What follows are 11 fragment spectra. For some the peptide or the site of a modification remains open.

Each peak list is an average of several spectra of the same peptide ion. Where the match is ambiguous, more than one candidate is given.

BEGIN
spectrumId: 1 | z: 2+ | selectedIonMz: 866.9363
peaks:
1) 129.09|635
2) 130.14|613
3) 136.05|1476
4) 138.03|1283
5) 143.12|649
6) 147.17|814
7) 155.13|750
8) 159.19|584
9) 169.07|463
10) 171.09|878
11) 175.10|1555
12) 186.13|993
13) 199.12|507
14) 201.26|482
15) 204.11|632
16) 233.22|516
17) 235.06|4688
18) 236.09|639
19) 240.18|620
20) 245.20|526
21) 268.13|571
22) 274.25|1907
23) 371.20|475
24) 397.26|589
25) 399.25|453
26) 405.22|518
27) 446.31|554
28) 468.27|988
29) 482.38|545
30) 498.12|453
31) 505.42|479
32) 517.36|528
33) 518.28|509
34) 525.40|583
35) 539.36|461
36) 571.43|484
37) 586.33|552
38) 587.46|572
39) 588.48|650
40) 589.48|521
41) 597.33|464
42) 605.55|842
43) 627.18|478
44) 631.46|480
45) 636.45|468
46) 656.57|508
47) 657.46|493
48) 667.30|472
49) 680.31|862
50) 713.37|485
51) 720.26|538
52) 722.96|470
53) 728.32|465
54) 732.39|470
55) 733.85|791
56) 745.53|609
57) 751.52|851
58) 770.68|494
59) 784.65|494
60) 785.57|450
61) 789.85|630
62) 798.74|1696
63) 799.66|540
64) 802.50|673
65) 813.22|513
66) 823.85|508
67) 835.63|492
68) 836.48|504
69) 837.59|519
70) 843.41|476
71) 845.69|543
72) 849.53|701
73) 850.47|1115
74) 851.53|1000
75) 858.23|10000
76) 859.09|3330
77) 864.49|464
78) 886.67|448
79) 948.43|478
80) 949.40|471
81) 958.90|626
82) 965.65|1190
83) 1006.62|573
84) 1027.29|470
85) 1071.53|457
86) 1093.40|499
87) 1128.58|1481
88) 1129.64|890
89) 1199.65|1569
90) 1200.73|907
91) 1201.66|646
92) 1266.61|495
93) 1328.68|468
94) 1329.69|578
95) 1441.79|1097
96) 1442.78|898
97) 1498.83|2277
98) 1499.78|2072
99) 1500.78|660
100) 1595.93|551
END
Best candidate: HPGLEAYDVAYATAVR [99%]
Calculated monoisotopic mass: 1731.8580 Da | Intensity explained: 48% | Order taken from the database: T13-A14
Fragment ions: immonium Y = 136.05 | y1+ = 175.10 | b2+ = 235.06 | y2+ = 274.25 | b4+ = 405.22 | y4+ = 446.31 | y5+ = 517.36 | b6-H2O+ = 587.46 | b6+ = 605.55 | y6+ = 680.31 | y7+ = 751.52 | y15++ = 798.74 | y8+ = 850.47 | p-H2O++ = 858.23 | y9-NH3+ = 948.43 | y9+ = 965.65 | y10+ = 1128.58 | y10+ 13C = 1129.64 | y11+ = 1199.65 | y11+ 13C = 1200.73 | y12+ = 1328.68 | y13+ = 1441.79 | y13+ 13C = 1442.78 | y14+ = 1498.83 | y14+ 13C = 1499.78 | y15+ = 1595.93

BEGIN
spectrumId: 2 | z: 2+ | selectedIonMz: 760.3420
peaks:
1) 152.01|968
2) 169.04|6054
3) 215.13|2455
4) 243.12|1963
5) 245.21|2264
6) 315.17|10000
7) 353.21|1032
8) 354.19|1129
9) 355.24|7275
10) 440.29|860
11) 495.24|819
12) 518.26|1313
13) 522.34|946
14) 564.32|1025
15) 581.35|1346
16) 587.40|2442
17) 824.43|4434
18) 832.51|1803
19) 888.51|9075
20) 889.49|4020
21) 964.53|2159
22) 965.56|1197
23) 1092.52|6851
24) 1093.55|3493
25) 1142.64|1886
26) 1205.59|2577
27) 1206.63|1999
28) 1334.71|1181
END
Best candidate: GQELGM[+15.9949]GPM[+15.9949]DVEPK [90%]
Calculated monoisotopic mass: 1518.6694 Da | Intensity explained: 68% | Order taken from the database: G1-Q2, G7-M9, D10-K14
Fragment ions: b2-NH3+ = 169.04 | b3+ = 315.17 | y3-H2O+ = 355.24 | y9++ = 518.26 | y5+ = 587.40 | y8+ = 888.51 | y8+ 13C = 889.49 | y10+ = 1092.52 | y10+ 13C = 1093.55 | y11+ = 1205.59 | y11+ 13C = 1206.63 | y12+ = 1334.71

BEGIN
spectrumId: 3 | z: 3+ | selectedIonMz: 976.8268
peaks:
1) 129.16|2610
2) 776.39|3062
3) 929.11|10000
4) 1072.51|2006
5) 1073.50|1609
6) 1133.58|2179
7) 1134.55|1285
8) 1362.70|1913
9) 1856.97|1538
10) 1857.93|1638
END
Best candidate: ILATQGTC[+57.0215]QVPFSYTQEDILTTGEKK [60%]
Fragment ions: y1-H2O+ = 129.16 | y7+ = 776.39 | y16++ = 929.11 | b10+ = 1072.51 | b10+ 13C = 1073.50 | y10+ = 1133.58 | y10+ 13C = 1134.55 | y12+ = 1362.70 | y16+ = 1856.97 | y16+ 13C = 1857.93

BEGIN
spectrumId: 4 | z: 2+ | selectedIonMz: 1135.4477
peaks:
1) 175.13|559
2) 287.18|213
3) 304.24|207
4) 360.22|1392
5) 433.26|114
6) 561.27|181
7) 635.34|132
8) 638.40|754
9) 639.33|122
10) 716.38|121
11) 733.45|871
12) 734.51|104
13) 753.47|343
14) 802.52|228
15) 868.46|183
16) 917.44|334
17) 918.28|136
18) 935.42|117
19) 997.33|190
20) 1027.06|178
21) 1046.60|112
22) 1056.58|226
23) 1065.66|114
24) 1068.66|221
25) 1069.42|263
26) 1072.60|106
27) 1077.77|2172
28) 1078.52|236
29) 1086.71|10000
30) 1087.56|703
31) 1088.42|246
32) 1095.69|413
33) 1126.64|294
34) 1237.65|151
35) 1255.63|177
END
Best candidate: FREKGDS[+79.9663]DEEEDDYDGKR [99%]
Calculated monoisotopic mass: 2268.8808 Da | Intensity explained: 71% | Order taken from the database: F1-R2, E3-D6, S7-E11, Y14-D15, G16-K17
Fragment ions: y1+ = 175.13 | b2-NH3+ = 287.18 | b2+ = 304.24 | y3+ = 360.22 | y5+ = 638.40 | y5+ 13C = 639.33 | b6+ = 733.45 | b6+ 13C = 734.51 | y6+ = 753.47 | b7-H3PO4+ = 802.52 | y7+ = 868.46 | b8-H3PO4+ = 917.44 | b8-H3PO4+ 13C = 918.28 | b9-H3PO4+ = 1046.60 | p-H3PO4++ = 1086.71

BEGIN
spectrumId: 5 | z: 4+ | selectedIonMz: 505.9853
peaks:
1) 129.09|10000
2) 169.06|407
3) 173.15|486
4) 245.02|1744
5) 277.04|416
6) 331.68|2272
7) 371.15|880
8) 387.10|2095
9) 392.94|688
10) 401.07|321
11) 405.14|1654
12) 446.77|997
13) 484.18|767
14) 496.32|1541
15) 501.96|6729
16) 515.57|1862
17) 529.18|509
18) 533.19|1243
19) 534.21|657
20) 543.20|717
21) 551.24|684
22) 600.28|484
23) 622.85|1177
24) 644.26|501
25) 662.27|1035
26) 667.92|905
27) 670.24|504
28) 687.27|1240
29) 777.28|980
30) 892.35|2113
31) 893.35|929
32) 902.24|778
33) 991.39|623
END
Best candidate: KDEEGKVEDVDDEKEEK [99%]
Calculated monoisotopic mass: 2019.9120 Da | Intensity explained: 68% | Order taken from the database: K1-K6, V7-D9, E15-K17
Fragment ions: y1-H2O+ = 129.09 | y5++ = 331.68 | y3-H2O+ = 387.10 | y3+ = 405.14 | y7++ = 446.77 | b4-H2O+ = 484.18 | y8++ = 496.32 | b9++ = 515.57 | y4+ = 533.19 | b11++ = 622.85 | y5-H2O+ = 644.26 | y5+ = 662.27 | y11++ = 667.92 | b6-NH3+ = 670.24 | b6+ = 687.27 | y6+ = 777.28 | y7+ = 892.35 | y7+ 13C = 893.35 | y8+ = 991.39

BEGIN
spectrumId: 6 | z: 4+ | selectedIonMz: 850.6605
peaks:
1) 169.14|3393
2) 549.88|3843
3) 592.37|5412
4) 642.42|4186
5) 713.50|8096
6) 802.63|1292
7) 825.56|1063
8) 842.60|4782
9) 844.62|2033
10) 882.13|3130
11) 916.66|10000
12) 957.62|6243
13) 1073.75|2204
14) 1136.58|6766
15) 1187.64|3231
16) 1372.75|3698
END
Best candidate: FRPSSSHDTTVTTTNAGAPVWNDN[+0.9840]EALTVGPR [55%]
Fragment ions: y6+ = 642.42 | y7+ = 713.50 | y8-NH3+ = 825.56 | y8+ = 842.60 | b18++ = 916.66 | y9+ = 957.62 | a11+ = 1187.64 | y12+ = 1372.75

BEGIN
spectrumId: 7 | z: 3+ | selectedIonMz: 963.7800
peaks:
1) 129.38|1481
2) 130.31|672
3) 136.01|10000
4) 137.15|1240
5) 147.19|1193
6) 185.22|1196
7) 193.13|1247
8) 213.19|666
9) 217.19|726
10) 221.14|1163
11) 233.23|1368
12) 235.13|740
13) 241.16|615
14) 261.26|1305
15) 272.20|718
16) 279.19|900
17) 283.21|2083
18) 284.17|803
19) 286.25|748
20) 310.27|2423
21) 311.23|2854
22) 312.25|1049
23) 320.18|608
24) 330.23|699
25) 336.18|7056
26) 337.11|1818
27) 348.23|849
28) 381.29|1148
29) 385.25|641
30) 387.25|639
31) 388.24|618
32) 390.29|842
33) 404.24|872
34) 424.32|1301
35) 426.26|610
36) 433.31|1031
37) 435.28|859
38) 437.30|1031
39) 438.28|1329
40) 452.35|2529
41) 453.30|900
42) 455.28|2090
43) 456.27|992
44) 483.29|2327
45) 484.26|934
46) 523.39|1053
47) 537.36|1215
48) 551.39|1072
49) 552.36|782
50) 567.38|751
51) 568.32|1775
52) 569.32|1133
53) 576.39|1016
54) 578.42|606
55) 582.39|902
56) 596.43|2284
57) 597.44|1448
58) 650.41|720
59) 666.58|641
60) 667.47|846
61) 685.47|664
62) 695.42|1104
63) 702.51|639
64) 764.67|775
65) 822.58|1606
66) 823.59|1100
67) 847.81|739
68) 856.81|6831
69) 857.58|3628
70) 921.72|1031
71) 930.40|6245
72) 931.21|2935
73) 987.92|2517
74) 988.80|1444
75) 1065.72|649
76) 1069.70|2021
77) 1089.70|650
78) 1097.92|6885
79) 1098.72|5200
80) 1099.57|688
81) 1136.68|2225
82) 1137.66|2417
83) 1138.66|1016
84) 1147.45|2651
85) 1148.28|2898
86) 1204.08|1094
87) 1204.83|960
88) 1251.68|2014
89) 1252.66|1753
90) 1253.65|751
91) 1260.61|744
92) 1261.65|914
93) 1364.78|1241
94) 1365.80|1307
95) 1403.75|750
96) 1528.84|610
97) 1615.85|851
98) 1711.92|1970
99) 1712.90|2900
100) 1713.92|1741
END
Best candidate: GDYFLVGYDFPSYIDAQ[+0.9840]DRVDAAYK [99%]
Calculated monoisotopic mass: 2888.3181 Da | Intensity explained: 51% | Order taken from the database: G1-Y3, A16-D18
Fragment ions: immonium Y = 136.01 | y1+ = 147.19 | y2+ = 310.27 | b3+ = 336.18 | y3+ = 381.29 | y4-NH3+ = 435.28 | y4+ = 452.35 | y4+ 13C = 453.30 | a4+ = 455.28 | b4+ = 483.29 | b4+ 13C = 484.26 | y5+ = 567.38 | a5+ = 568.32 | b5-H2O+ = 578.42 | b5+ = 596.43 | y6+ = 666.58 | a6+ = 667.47 | b6+ = 695.42 | y7+ = 822.58 | y7+ 13C = 823.59 | y15++ = 856.81 | y16-H2O++ = 921.72 | y16++ = 930.40 | y17++ = 987.92 | y18++ = 1069.70 | y19++ = 1097.92 | y10+ = 1137.66 | y10+ 13C = 1138.66 | y21++ = 1204.08 | y11+ = 1252.66 | y11+ 13C = 1253.65 | y12+ = 1365.80 | y13+ = 1528.84 | y14+ = 1615.85 | y15+ = 1712.90 | y15+ 13C = 1713.92

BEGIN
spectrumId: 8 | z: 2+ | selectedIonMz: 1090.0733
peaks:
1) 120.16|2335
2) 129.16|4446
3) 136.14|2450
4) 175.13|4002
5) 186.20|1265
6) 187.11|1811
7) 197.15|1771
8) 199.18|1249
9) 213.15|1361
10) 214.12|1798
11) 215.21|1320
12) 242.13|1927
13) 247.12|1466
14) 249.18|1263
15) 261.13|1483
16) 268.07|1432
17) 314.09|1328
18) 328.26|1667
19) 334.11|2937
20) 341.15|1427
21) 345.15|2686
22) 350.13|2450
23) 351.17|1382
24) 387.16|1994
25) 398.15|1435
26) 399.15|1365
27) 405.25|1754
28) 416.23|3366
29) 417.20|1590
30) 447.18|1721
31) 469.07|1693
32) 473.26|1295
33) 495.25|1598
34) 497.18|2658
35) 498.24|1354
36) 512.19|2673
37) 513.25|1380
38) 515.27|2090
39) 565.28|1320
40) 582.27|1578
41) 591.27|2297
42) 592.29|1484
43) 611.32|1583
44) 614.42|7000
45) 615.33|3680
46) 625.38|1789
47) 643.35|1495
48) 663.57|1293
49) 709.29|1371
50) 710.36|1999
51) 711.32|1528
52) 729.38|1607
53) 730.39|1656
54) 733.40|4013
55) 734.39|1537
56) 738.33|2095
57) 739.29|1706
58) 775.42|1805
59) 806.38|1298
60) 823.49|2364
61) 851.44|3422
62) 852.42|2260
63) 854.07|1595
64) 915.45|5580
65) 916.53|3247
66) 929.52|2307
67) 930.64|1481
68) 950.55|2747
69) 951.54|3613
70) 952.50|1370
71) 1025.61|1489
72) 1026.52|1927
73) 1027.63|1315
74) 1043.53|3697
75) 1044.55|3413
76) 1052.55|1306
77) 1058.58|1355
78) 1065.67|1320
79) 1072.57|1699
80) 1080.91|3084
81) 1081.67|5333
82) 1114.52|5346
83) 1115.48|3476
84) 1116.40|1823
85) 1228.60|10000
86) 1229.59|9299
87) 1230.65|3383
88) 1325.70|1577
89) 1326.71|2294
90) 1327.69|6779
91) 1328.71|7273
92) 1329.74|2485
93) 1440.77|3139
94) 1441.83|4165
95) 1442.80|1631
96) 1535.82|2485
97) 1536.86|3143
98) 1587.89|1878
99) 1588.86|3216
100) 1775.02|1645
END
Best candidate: KLYGEFLVN[+0.9840]AQGEDVVAGIR [95%]
Calculated monoisotopic mass: 2178.1321 Da | Intensity explained: 47% | Order taken from the database: K1-L2, G4-E5, G12-E13, G18-I19
Fragment ions: immonium F = 120.16 | immonium Y = 136.14 | y1+ = 175.13 | a2+ = 214.12 | b2+ = 242.13 | y3+ = 345.15 | b3-H2O+ = 387.16 | y4-H2O+ = 398.15 | b3+ = 405.25 | y4+ = 416.23 | y5+ = 515.27 | b5+ = 591.27 | y6+ = 614.42 | y6+ 13C = 615.33 | a6+ = 710.36 | y7+ = 729.38 | b6+ = 738.33 | a7+ = 823.49 | b7+ = 851.44 | b7+ 13C = 852.42 | y9+ = 915.45 | y9+ 13C = 916.53 | b8+ = 950.55 | y10-NH3+ or y19++ = 1026.52 | y10+ = 1043.53 | b9+ = 1065.67 | p-H2O++ = 1080.91 | y11+ = 1114.52 | y11+ 13C = 1115.48 | y12+ = 1229.59 | y12+ 13C = 1230.65 | y13+ = 1328.71 | y13+ 13C = 1329.74 | y14+ = 1441.83 | y14+ 13C = 1442.80 | y15+ = 1588.86 | y17+ = 1775.02

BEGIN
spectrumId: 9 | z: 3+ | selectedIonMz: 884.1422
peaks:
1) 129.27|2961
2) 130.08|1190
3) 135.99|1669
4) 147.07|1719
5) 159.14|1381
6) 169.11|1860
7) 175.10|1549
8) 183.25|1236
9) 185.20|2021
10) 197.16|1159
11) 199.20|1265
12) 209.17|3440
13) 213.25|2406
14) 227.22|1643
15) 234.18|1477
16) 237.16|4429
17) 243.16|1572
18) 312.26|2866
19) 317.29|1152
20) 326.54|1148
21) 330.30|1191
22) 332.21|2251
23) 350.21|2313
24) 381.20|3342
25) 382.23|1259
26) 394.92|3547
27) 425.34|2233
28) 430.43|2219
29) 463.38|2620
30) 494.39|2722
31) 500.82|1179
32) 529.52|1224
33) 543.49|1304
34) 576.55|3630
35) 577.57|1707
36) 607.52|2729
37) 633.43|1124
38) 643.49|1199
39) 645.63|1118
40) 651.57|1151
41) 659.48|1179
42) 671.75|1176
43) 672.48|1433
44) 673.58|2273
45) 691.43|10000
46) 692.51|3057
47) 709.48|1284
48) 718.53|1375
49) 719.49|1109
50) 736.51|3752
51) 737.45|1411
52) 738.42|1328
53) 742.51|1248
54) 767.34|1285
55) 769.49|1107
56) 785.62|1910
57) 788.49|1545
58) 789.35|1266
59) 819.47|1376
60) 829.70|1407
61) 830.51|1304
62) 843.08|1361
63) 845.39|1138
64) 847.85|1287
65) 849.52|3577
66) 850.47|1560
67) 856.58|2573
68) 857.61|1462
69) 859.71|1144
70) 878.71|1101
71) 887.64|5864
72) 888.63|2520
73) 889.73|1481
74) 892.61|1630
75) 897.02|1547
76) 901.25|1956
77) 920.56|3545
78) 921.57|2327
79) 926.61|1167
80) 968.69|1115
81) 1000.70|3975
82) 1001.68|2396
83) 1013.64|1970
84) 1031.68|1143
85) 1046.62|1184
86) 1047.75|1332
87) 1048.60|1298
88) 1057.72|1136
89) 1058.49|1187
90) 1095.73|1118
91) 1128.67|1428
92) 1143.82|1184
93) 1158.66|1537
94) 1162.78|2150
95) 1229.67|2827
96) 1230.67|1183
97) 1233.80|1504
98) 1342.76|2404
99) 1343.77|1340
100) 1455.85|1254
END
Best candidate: HVLLLDPVLGTGN[+0.9840]SANQAIELLM[+15.9949]SK [98%]
Calculated monoisotopic mass: 2649.4048 Da | Intensity explained: 49% | Order taken from the database: H1-V2, T11-S14
Fragment ions: y1+ = 147.07 | a2+ = 209.17 | y2+ = 234.18 | b2+ = 237.16 | b3+ = 350.21 | y3+ = 381.20 | b7++ = 394.92 | y7++ = 425.34 | b4+ = 463.38 | y4+ = 494.39 | b10++ = 529.52 | b5+ = 576.55 | b5+ 13C = 577.57 | y5+ = 607.52 | b6+ = 691.43 | b6+ 13C = 692.51 | b14++ or y13-H2O++ = 709.48 | y13++ or y6-H2O+ = 718.53 | y6+ = 736.51 | y6+ 13C = 737.45 | b7+ = 788.49 | y7+ = 849.52 | y7+ 13C = 850.47 | b8+ = 887.64 | b8+ 13C = 888.63 | y8+ = 920.56 | y8+ 13C = 921.57 | b9+ = 1000.70 | b9+ 13C = 1001.68 | b20-H2O++ = 1013.64 | y9+ = 1048.60 | b10+ = 1057.72 | y10+ = 1162.78 | y11+ = 1233.80

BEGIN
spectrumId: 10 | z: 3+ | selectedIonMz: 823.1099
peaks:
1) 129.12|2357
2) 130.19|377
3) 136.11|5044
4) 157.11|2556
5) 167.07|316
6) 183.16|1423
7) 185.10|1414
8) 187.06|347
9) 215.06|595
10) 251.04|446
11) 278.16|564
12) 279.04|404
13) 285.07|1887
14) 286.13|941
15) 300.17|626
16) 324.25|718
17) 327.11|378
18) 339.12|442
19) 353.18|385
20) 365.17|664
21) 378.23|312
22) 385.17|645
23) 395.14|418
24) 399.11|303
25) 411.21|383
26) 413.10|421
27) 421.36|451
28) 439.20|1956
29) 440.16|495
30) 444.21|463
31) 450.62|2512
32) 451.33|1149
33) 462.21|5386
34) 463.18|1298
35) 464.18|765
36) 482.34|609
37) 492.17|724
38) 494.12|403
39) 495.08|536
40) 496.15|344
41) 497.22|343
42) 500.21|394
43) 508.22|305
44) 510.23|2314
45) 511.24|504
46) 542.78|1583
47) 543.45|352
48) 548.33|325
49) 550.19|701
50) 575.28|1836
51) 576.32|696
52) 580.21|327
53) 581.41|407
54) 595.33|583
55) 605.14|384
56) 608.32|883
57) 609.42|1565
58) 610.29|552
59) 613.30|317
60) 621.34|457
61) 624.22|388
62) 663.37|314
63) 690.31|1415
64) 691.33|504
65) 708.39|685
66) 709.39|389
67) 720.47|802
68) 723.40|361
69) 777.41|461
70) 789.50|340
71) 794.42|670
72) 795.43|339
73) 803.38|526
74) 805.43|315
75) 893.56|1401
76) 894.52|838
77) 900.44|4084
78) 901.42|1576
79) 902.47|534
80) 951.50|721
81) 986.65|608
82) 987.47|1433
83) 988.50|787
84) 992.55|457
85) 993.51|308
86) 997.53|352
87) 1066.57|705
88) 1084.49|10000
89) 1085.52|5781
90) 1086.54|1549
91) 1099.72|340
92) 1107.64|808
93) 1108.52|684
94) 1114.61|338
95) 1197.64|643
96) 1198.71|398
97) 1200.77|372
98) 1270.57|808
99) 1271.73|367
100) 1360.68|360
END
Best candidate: GVQPLLDAVVDYLPSPLDLPSMK [99%]
Calculated monoisotopic mass: 2466.3080 Da | Intensity explained: 64% | Order taken from the database: G1-V2, P4-L6, M22-K23
Fragment ions: a2+ or y1-H2O+ = 129.12 | immonium Y = 136.11 | b2+ = 157.11 | y3++ = 183.16 | y2+ = 278.16 | b3+ = 285.07 | y4-H2O+ = 444.21 | y8++ = 450.62 | y4+ = 462.21 | y4+ 13C = 463.18 | y10++ = 542.78 | y5+ = 575.28 | y5+ 13C = 576.32 | b6+ = 608.32 | y6+ = 690.31 | y6+ 13C = 691.33 | b7+ = 723.40 | b8-NH3+ = 777.41 | b8+ = 794.42 | b8+ 13C = 795.43 | y7+ = 803.38 | b9+ = 893.56 | b9+ 13C = 894.52 | y8+ = 900.44 | y8+ 13C = 901.42 | y9+ = 987.47 | y9+ 13C = 988.50 | b10+ = 992.55 | b10+ 13C = 993.51 | y10-H2O+ = 1066.57 | y10+ = 1084.49 | y10+ 13C = 1085.52 | b11+ = 1107.64 | b11+ 13C = 1108.52 | y11+ = 1197.64 | y11+ 13C = 1198.71 | b12+ = 1270.57 | b12+ 13C = 1271.73 | y12+ = 1360.68

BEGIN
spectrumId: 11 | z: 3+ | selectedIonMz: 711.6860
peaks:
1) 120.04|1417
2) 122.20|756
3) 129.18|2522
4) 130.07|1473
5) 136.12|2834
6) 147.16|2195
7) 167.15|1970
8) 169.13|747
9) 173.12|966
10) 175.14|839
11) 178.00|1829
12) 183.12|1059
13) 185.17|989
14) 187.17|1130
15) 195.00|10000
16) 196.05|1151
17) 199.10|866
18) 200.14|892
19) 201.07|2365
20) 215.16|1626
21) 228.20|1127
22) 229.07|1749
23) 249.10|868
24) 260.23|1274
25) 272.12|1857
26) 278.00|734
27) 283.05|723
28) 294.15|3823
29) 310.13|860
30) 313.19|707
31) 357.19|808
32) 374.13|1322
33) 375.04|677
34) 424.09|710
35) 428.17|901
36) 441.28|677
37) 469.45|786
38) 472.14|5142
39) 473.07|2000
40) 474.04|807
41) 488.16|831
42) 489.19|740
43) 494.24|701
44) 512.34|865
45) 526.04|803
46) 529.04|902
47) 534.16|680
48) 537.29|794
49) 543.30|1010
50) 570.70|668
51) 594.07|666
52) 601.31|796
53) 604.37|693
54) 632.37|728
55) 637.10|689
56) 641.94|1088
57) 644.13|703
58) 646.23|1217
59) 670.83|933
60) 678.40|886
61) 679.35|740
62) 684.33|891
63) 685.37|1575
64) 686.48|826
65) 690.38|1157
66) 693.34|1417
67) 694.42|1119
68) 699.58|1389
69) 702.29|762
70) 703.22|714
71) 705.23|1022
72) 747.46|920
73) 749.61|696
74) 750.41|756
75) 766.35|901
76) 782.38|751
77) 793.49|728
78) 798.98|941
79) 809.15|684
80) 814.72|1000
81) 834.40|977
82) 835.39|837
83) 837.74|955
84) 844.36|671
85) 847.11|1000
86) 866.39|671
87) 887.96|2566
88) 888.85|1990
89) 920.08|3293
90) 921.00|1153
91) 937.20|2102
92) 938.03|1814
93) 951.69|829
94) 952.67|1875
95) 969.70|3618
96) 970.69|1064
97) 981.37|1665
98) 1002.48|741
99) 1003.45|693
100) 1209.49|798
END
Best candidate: GHVFEEM[+15.9949]Q[+0.9840]RPGTPLYNIK [99%]
Calculated monoisotopic mass: 2132.0361 Da | Intensity explained: 33% | Order taken from the database: G1-H2, E6-Q8, P10-T12, P13-L14
Fragment ions: immonium F = 120.04 | y1-H2O+ = 129.18 | immonium Y = 136.12 | y1+ = 147.16 | a2+ = 167.15 | b2+ = 195.00 | y2+ = 260.23 | b3+ = 294.15 | y3-NH3+ = 357.19 | y3+ = 374.13 | b4+ = 441.28 | b8++ = 488.16 | y4+ = 537.29 | y5-H2O+ = 632.37 | y6+ = 747.46 | y13++ = 782.38 | b14++ = 798.98 | y14++ = 847.11 | y15++ = 920.08 | y16++ = 969.70 | y9+ = 1002.48

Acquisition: The biological source of the sample is Zea mays. The spectra were recorded with HCD fragmentation. The fragment scans are low resolution (about ±0.5 m/z).